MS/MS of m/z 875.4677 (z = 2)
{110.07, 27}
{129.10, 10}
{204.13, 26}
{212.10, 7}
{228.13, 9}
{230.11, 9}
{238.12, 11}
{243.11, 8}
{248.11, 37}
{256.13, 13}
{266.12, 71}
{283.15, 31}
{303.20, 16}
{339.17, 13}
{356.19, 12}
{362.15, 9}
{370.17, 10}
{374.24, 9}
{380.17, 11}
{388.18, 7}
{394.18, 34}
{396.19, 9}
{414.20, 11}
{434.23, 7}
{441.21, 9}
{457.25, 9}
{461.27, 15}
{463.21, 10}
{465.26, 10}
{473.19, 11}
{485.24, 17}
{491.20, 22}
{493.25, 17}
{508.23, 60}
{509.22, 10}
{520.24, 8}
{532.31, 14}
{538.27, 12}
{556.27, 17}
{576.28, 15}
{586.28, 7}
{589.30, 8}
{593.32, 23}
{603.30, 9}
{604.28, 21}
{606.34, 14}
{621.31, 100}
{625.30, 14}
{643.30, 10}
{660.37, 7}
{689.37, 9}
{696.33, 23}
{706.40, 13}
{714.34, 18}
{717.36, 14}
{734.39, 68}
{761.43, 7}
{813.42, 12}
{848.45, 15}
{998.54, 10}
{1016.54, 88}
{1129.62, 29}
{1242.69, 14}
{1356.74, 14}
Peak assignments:
y2 +GK 204.13
y3 +V 303.20
y4 +A 374.24
y5 +S 461.27
y6 +A 532.31
y8 +GA 660.37
y10 +ST 848.45
y12 +PA 1016.54
y13 +I 1129.62
y14 +I 1242.69
y15 +N 1356.74
b3 +GAH 266.12
b4 +Q 394.18
b5 +N 508.23
b6 +I 621.31
b7 +I 734.39
y1-18 129.10
y12-18 998.54
b3-18 248.11
b5-17 491.20
b6-18 603.30
b6-17 604.28
b7-17 717.36
int(NI) 228.13
int(PAS-18) 238.12
int(QN) 243.11
int(PAS) 256.13
int(QNI) 356.19
int(HQN) 380.17
int(PASTG) 414.20
int(HQNI) 493.25
immonium H 110.07
Match: GAHQNIIPASTGAASAVGK
Assignment confidence: confident, 99%
Mods: none; Chemical formula: C74H124N24O25; Share of listed intensity explained: 68%; Bond coverage: 12 of 18; From protein: Glyceraldehyde-3-phosphate dehydrogenase, testis-specific (GAPDHS, A0A5F9C381); Residues: 313-331; Protein's organism: Oryctolagus cuniculus; Neutral mass: 1748.921 Da; Order not shown by the fragments: G1-H3, P8-A9, S10-T11, G12-A13, G18-K19

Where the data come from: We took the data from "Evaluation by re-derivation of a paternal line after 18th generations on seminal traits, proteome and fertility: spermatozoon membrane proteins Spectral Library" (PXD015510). The sample is from Oryctolagus cuniculus cuniculus. Experimental condition: strain: paternal line R; material: spermatozoa. Protein digestion was performed with trypsin. Spectrometer: TripleTOF 5600.